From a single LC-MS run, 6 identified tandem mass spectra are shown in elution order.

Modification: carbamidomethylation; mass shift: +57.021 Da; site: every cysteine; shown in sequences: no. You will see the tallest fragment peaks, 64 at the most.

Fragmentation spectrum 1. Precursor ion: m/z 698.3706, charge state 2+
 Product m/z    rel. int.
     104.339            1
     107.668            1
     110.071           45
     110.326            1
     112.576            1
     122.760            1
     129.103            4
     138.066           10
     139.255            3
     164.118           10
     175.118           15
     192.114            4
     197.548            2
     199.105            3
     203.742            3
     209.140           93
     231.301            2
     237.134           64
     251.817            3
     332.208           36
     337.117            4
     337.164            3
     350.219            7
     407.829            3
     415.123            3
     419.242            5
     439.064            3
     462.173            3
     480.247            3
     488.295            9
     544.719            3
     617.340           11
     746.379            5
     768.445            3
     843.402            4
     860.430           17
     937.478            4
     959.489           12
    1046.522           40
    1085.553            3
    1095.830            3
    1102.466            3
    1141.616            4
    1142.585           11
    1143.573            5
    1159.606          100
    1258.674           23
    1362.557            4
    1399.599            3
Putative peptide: HVLSVNEEGQKR
Certainty: high
PTMs: none; Precursor error: +0.0 ppm; Order not fixed by the main ion series: G9-K11
Peak assignments: 110.071 [imm H], 175.118 [y1], 209.140 [a2], 237.134 [b2], 332.208 [b3-H2O], 350.219 [b3], 419.242 [b4-H2O], 480.247 [y8^2], 488.295 [y4], 617.340 [y5], 746.379 [y6], 843.402 [y7-NH3], 860.430 [y7], 959.489 [y8], 1046.522 [y9], 1142.585 [y10-NH3], 1159.606 [y10], 1258.674 [y11]

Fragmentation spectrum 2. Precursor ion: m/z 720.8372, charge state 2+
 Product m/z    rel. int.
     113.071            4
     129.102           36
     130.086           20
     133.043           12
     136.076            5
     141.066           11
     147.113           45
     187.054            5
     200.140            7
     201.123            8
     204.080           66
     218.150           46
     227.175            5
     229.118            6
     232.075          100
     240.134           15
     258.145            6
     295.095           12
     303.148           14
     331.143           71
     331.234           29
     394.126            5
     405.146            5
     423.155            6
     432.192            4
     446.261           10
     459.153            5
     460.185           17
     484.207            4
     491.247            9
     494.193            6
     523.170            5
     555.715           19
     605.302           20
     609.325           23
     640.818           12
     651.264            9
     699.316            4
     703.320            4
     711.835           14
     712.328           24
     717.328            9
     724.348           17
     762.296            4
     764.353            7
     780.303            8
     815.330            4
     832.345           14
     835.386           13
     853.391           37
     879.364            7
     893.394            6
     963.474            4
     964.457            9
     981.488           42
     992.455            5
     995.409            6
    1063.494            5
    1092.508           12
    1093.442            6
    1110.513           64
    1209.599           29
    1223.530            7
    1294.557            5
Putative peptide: CAVEKEDYDLAK
Certainty: high
PTMs: only the fixed ones; Precursor error: -0.3 ppm; Order not fixed by the main ion series: none
Peak assignments: 129.102 [y1-H2O], 130.086 [y1-NH3], 133.043 [a1], 136.076 [imm Y], 147.113 [y1], 200.140 [y2-H2O], 201.123 [y2-NH3], 204.080 [a2], 218.150 [y2], 229.118 [internal-VE], 232.075 [b2], 240.134 [internal-EK-H2O], 258.145 [internal-EK], 303.148 [a3], 331.143 [b3], 331.234 [y3], 394.126 [internal-DYD], 432.192 [a4], 446.261 [y4], 460.185 [b4], 491.247 [y8^2], 523.170 [internal-EDYD], 605.302 [y10^2], 609.325 [y5], 640.818 [y11^2], 699.316 [b6-H2O], 711.835 [precursor-H2O^2], 712.328 [precursor-NH3^2], 717.328 [b6], 724.348 [y6], 815.330 [b7-NH3], 832.345 [b7], 835.386 [y7-H2O], 853.391 [y7], 963.474 [y8-H2O], 964.457 [y8-NH3], 981.488 [y8], 995.409 [b8], 1092.508 [y9-H2O], 1209.599 [y10], 1223.530 [b10], 1294.557 [b11]

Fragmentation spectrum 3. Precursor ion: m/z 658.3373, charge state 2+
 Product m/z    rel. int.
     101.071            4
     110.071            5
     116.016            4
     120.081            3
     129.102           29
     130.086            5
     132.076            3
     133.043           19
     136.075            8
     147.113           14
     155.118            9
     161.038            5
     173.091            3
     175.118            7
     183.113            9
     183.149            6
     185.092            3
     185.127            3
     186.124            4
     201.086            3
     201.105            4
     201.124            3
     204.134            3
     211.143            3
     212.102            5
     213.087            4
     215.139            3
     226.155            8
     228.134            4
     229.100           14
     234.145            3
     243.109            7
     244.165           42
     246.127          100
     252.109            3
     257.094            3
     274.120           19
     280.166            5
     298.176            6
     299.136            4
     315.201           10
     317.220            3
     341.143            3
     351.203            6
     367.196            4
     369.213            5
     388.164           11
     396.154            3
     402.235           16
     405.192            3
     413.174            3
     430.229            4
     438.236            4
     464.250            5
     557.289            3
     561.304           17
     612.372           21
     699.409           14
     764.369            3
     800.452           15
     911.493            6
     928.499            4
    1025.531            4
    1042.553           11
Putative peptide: CLNQTSPISAPK
Certainty: high
PTMs: only the fixed ones; Precursor error: -0.1 ppm; Order not fixed by the main ion series: C1-L2, P7-I8
Peak assignments: 101.071 [imm Q], 129.102 [y1-H2O], 130.086 [y1-NH3], 133.043 [a1], 147.113 [y1], 183.113 [internal-IS-H2O], 183.149 [internal-PI-CO], 185.092 [internal-SP], 201.124 [internal-IS], 211.143 [internal-PI], 226.155 [y2-H2O], 228.134 [internal-LN], 243.109 [internal-NQ], 244.165 [y2], 246.127 [a2], 274.120 [b2], 298.176 [y3-NH3], 315.201 [y3], 369.213 [internal-PISA], 388.164 [b3], 402.235 [y4], 612.372 [y6], 699.409 [y7], 800.452 [y8], 911.493 [y9-NH3], 1025.531 [y10-NH3], 1042.553 [y10]

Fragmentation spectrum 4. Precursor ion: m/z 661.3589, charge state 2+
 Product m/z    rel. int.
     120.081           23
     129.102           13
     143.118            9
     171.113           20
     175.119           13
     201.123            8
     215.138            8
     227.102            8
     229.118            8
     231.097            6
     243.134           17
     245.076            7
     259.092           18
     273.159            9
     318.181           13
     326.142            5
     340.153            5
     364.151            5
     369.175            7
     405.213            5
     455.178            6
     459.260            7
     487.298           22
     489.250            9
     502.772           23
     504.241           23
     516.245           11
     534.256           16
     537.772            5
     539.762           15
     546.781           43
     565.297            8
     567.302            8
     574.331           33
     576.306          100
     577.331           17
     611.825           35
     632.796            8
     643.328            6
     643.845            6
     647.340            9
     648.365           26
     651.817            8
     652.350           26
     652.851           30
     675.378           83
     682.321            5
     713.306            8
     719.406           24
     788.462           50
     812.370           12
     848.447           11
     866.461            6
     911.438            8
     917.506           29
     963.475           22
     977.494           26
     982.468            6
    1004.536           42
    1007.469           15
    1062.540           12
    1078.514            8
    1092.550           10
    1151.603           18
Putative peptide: VAFSEITSPSKR
Certainty: high
PTMs: none; Precursor error: -0.4 ppm; Order not fixed by the main ion series: P9-K11
Peak assignments: 120.081 [imm F], 143.118 [a2], 171.113 [b2], 175.119 [y1], 215.138 [internal-IT], 243.134 [internal-EI], 318.181 [b3], 364.151 [internal-FSE], 405.213 [b4], 459.260 [y8^2], 487.298 [y4], 502.772 [y9^2], 516.245 [b5-H2O], 534.256 [b5], 565.297 [b11-H2O^2], 567.302 [y10-H2O^2], 574.331 [y5], 576.306 [y10^2], 611.825 [y11^2], 647.340 [b6], 652.350 [precursor-H2O^2], 652.851 [precursor-NH3^2], 675.378 [y6], 788.462 [y7], 917.506 [y8], 1004.536 [y9], 1151.603 [y10]
Probably co-isolated: EEVDEAASTLTR, charge 2, m/z 660.82; its peaks: 259.092 [b2], 577.331 [y5], 648.365 [y6], 719.406 [y7], 848.447 [y8], 963.475 [y9], 1062.540 [y10]

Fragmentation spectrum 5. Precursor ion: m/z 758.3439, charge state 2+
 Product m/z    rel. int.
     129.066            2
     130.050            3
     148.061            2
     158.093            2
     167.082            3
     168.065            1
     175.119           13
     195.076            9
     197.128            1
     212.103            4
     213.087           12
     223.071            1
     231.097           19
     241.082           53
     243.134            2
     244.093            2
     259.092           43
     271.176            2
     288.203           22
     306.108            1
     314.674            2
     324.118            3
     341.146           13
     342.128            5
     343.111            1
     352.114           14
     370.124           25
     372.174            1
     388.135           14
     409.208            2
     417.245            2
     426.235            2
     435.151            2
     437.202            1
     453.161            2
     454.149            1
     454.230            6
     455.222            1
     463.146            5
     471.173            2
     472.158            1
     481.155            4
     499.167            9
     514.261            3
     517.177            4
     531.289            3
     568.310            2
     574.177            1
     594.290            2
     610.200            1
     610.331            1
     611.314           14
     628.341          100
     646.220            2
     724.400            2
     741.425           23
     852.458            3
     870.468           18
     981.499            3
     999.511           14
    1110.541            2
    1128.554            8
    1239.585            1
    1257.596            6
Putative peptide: EEEEEEIPNEIR
Certainty: high
PTMs: none; Precursor error: -0.3 ppm; Order not fixed by the main ion series: none
Peak assignments: 158.093 [y1-NH3], 175.119 [y1], 212.103 [internal-PN], 231.097 [a2], 241.082 [b2-H2O], 243.134 [internal-EI], 244.093 [internal-NE], 259.092 [b2], 271.176 [y2-NH3], 288.203 [y2], 341.146 [internal-PNE], 370.124 [b3-H2O], 372.174 [internal-EEI], 388.135 [b3], 417.245 [y3], 454.230 [internal-EIPN], 499.167 [b4-H2O], 514.261 [y4-NH3], 517.177 [b4], 531.289 [y4], 610.331 [y5-H2O], 611.314 [y5-NH3], 628.341 [y5], 646.220 [b5], 724.400 [y6-NH3], 741.425 [y6], 852.458 [y7-H2O], 870.468 [y7], 981.499 [y8-H2O], 999.511 [y8], 1110.541 [y9-H2O], 1128.554 [y9], 1239.585 [y10-H2O], 1257.596 [y10]

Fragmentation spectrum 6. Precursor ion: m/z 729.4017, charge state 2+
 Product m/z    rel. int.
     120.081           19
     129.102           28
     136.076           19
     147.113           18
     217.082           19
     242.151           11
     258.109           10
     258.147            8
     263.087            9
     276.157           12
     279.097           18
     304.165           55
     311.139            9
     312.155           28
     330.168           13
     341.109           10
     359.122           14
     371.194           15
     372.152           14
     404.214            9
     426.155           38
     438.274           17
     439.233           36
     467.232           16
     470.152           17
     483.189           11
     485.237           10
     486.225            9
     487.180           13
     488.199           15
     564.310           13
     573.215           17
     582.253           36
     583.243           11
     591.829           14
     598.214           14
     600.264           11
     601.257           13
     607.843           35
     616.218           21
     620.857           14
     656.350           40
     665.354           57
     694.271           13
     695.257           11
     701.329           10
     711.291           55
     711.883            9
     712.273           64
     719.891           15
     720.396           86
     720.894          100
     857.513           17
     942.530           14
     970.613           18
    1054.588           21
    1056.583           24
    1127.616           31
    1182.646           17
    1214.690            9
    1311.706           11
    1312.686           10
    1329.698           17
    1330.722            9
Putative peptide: KDEDIARLLQEK
Certainty: high
PTMs: none; Precursor error: +0.2 ppm; Order not fixed by the main ion series: E3-D4, A6-L9
Peak assignments: 129.102 [y1-H2O], 147.113 [y1], 258.147 [y2-H2O], 276.157 [y2], 371.194 [internal-LQE], 404.214 [y3], 488.199 [b4], 591.829 [b10^2], 607.843 [y10^2], 656.350 [b11^2], 665.354 [y11^2], 720.396 [precursor-H2O^2], 720.894 [precursor-NH3^2], 857.513 [y7], 970.613 [y8], 1054.588 [b9], 1182.646 [b10], 1214.690 [y10], 1311.706 [b11], 1312.686 [y11-NH3], 1329.698 [y11]

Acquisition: Sample conditions: run type: standard. Fragmentation | HCD. Source: synthetic peptides.